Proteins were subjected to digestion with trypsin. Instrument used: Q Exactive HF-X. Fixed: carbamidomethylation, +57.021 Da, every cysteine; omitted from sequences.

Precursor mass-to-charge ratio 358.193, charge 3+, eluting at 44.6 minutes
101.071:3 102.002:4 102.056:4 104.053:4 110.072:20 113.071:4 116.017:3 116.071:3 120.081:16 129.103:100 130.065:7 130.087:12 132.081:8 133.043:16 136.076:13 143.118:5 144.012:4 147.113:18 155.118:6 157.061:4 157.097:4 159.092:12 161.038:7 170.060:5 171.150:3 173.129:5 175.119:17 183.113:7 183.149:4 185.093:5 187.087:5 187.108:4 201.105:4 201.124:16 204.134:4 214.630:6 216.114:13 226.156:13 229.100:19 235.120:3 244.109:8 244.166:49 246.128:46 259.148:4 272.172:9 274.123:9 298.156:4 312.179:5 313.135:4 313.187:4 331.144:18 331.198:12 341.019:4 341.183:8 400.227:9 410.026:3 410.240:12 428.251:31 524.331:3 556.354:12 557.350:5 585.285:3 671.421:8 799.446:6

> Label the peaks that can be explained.
147.113 y1+ +K, 244.166 y2+ +P, 331.198 y3+ +S, 428.251 y4+ +P, 214.630 y4++, 799.446 y7+ +GWK, 400.227 y7++, 274.123 b2+ +CL, 331.144 b3+ +G, 129.103 y1-H2O+, 130.087 y1-NH3+, 226.156 y2-H2O+, 313.187 y3-H2O+, 157.097 y3-H2O++, 410.240 y4-H2O+, 313.135 b3-H2O+, 133.043 a1+, 246.128 a2+, 185.093 int. PS, 216.114 int. GW-CO, 244.109 int. GW, 159.092 immonium W

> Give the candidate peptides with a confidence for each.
{"CLGWKPSPK": "firm"}

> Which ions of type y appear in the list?
y1, y2, y3, y4 and y7.

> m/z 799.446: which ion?
m/z: 799.446 | Ion: y7+ | Description: the last 7 residues (GWKPSPK), charge 1+

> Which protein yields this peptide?
long-chain-fatty-acid--CoA ligase (DPMN_041282, A0A9D4CYI0, Dreissena polymorpha), residues 99 to 107.

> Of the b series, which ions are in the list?
b2 and b3.